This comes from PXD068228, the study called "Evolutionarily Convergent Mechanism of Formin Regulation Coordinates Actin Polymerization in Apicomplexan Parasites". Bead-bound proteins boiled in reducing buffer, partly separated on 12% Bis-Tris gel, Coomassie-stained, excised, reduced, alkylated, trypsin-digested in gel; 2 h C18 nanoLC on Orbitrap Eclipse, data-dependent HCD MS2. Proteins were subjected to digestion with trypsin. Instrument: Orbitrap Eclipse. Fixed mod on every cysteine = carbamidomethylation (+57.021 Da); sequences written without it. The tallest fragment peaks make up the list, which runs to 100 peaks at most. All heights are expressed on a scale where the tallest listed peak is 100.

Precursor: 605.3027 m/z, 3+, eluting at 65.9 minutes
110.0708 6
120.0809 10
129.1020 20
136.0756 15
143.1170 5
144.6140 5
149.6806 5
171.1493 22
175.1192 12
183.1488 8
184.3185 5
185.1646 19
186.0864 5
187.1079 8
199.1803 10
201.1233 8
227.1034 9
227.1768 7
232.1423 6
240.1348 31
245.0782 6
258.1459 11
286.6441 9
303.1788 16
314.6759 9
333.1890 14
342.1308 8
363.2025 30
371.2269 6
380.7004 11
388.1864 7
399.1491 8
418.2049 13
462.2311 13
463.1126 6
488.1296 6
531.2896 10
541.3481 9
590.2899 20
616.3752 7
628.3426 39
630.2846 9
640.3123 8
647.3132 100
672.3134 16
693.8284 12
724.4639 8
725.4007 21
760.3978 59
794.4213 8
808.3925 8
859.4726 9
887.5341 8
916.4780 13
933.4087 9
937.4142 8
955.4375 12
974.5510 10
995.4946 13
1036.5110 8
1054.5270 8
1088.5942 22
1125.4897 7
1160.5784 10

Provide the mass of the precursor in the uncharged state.
With 1.00728 as the proton mass, (m/z − 1.00728) × 3 = 1812.886 Da.

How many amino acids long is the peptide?
Length: 18 residues.

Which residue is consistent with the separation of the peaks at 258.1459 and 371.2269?
The interval measures 113.0810 and matches leucine or isoleucine (L/I), residue mass 113.0841.

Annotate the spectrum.
175.1192 [y1 +R], 232.1423 [y2 +G], 333.1890 [y3 +T], 462.2311 [y4 +E], 590.2899 [y5 +Q], 647.3132 [y6 +G], 760.3978 [y7 +L], 380.7004 [y7²⁺], 859.4726 [y8 +V], 916.4780 [y9 +G], 693.8284 [y13²⁺], 258.1459 [b3 +ASV], 371.2269 [b4 +L], 955.4375 [b10], 286.6441 [y5-H2O²⁺], 630.2846 [y6-NH3], 240.1348 [b3-H2O], 937.4142 [b10-H2O], 1036.5110 [b11-H2O], 186.0864 [int. GQ], 187.1079 [int. SV], 227.1034 [int. PE], 245.0782 [int. ED], 342.1308 [int. PED], 399.1491 [int. GPED]

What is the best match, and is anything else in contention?
ASVLGPEDEGVLGQETGR
Posterior probability: 0.99
Other possibilities: none found

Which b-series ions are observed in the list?
b3, b4 and b10.

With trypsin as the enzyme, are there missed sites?
No, none.

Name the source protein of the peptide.
GYF domain-containing protein (TGME49_298610, A0A125YK80), residues 780 to 797.

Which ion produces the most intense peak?
It is y6 at m/z 647.3132: the last 6 residues (GQETGR), charge 1+.